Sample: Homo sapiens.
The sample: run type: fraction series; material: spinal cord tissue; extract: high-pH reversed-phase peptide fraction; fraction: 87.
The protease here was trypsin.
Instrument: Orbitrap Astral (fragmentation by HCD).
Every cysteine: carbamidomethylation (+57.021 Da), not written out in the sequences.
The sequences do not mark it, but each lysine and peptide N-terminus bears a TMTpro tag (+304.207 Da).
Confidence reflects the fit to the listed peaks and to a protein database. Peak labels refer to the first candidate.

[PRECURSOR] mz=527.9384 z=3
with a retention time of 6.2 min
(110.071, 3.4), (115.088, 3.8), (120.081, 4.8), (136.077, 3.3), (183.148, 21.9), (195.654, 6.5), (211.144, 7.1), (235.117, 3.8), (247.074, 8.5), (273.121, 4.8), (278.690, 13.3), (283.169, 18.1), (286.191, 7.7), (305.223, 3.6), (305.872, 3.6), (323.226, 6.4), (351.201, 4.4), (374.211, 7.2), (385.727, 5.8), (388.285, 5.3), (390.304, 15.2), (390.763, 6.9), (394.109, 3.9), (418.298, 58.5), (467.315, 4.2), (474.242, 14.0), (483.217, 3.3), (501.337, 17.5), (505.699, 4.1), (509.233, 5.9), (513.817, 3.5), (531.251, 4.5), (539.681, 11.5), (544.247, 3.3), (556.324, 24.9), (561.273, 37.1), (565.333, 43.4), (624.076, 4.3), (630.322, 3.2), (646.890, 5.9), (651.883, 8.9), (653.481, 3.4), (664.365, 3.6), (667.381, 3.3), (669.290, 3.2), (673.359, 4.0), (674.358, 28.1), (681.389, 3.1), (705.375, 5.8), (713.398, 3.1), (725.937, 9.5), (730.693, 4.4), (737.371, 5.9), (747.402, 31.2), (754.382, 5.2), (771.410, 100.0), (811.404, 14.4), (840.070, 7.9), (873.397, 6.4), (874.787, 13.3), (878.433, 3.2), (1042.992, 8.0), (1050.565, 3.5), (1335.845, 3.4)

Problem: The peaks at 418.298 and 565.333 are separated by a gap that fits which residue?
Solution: The step is 147.035; methionine (M) with oxidation has residue mass 147.035 and matches it.

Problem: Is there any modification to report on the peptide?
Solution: Affirmative: oxidation on M2.

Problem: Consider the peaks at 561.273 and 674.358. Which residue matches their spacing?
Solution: They sit 113.085 apart, and that matches leucine or isoleucine (L/I) (residue mass 113.084).

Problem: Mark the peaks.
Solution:
internal PL-CO: 183.148
internal PL: 211.144
internal MD: 247.074
internal SGQ: 273.121
a1: 390.304
internal M(+15.99)MD: 394.109
b1: 418.298
y4: 474.242
b2-CH4SO: 501.337
y5-NH3: 544.247
y5: 561.273
b2: 565.333
y6: 674.358
b4-CH4SO: 747.402
y7-NH3: 754.382
y7: 771.410
b4: 811.404

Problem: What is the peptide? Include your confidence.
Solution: LM(+15.99)MDPLSGQNR, 99%